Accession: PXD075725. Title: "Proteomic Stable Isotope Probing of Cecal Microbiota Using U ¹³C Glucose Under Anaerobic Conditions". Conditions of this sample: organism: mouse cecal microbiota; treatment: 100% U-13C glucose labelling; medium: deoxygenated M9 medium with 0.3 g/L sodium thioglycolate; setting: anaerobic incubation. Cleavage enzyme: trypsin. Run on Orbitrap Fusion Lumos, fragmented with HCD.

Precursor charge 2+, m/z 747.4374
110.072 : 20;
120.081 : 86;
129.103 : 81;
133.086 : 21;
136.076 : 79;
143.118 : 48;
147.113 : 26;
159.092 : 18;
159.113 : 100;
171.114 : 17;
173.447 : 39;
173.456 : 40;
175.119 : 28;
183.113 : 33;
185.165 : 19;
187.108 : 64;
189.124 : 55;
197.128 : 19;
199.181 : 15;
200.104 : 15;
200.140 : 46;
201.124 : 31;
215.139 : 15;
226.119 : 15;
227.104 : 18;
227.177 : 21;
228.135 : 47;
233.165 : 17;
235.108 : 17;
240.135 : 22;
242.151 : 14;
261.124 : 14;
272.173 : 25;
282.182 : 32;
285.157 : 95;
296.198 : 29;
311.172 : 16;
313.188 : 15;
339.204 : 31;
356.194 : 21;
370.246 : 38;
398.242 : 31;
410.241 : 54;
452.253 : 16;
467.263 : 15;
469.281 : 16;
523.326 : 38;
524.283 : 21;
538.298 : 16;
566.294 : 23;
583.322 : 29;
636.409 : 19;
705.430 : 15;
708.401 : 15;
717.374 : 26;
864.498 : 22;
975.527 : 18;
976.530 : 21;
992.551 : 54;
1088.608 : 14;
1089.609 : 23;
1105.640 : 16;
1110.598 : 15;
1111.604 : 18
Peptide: GLNIANPLAQILSVA 99%
Elemental formula: C67H116N18O20
Calculated mass: 1492.8613 Da
Mass error: -0.7 ppm
Intensity explained: 35%
Neutral mass: 1492.860 Da
Order taken from the database: G1-L2, P7-A9, L12-S13, V14-A15
Interpreted peaks:
143.12: a(2)
171.11: b(2)
189.12: y(2)
282.18: int. PLA
285.16: b(3)
313.19: int. LAQ
370.25: a(4)
398.24: b(4)
410.24: int. PLAQ
452.25: b(5)-NH3
469.28: b(5)
523.33: int. PLAQI
566.29: b(6)-NH3
583.32: b(6)
636.41: int. PLAQIL
864.50: b(9)
975.53: b(10)-NH3
976.53: b(10)-NH3 iso1
992.55: b(10)
1088.61: b(11)-NH3
1105.64: b(11)